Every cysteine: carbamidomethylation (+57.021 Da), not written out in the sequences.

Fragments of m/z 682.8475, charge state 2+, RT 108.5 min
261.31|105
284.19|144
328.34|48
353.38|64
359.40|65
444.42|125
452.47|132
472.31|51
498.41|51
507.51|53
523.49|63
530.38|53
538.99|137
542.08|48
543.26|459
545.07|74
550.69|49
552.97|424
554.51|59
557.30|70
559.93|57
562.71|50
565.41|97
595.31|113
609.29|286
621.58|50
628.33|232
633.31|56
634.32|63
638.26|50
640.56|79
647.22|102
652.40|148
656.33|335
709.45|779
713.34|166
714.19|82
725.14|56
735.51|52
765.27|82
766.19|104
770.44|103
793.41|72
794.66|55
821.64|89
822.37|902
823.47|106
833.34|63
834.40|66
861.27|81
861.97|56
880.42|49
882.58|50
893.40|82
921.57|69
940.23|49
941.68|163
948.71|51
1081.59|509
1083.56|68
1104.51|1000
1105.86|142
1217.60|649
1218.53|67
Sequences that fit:
- AIVCVLGGGNYLE (prob. 0.99)
PTMs: only the fixed ones | Chemical formula: C60H97N15O19S | Monoisotopic mass: 1363.6806 Da | Precursor mass error: -0.1 ppm | Share of listed intensity explained: 65% | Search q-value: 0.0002 | Source protein: Protein sly1 (sly1, O74534) | Taxon: Schizosaccharomyces pombe | Precursor neutral mass: 1363.680 Da | Order not fixed by the main ion series: A1-V3, G9-N10
Fragment matches: 1104.51 (b11), 822.37 (y8), 709.45 (y7), 1217.60 (b12), 1081.59 (y10), 543.26 (b5), 656.33 (b6), 628.33 (a6), 713.34 (b7), 941.68 (b10), 652.40 (y6), 284.19 (b3), 444.42 (b4), 595.31 (y5), 823.47 (y8 M+1), 261.31 (y2), 770.44 (b8), 714.19 (b7 M+1), 921.57 (y9), 1218.53 (b12 M+1), 634.32 (y6-H2O), 638.26 (b6-H2O)

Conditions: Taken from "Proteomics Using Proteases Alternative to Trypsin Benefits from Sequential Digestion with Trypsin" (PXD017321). Source species: Schizosaccharomyces pombe OY26. Experimental condition: strain: oy26; material: whole cell lysate; extract: in-gel digest with GluC. Peptides were generated by digestion with Glu-C. These are CID spectra acquired on LTQ Orbitrap Elite. Expect fragment mass errors of up to 0.5 m/z.